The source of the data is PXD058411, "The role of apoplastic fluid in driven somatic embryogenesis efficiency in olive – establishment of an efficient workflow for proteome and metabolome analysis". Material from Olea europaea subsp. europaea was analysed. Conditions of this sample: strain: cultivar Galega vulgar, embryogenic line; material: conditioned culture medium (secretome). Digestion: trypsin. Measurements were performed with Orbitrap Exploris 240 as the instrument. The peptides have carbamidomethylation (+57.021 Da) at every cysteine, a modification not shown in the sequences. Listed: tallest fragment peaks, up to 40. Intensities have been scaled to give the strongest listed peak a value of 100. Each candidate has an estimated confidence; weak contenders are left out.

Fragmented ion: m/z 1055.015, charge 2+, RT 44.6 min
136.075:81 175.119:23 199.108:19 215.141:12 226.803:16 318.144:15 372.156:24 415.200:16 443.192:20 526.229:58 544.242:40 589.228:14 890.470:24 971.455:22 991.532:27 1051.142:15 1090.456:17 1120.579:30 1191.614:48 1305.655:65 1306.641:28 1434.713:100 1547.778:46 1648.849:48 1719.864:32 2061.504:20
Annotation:
immonium Y	136.075
y1	175.119
a2	199.108
int. TI	215.141
b3-18	372.156
b4-18	443.192
b5-18	544.242
b9-18	971.455
y8	991.532
y9	1120.579
y10	1191.614
y11	1305.655
y12	1434.713
y13	1547.778
y14	1648.849
y15	1719.864
Likeliest peptide: EPYATIENAETFNNNLIR
Probability correct: 99%
PTMs: none
Molecular formula: C92H141N25O32
Calculated mass: 2108.0174 Da
Explained intensity: 74%
Bonds covered: 9 of 17
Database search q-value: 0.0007
From protein: Glucan endo-1,3-beta-glucosidase 4-like (OLEA9_A109095, A0A8S0S9H9)
Precursor neutral mass: 2108.015 Da
Stretches of unproven order: E1-Y3, T11-I17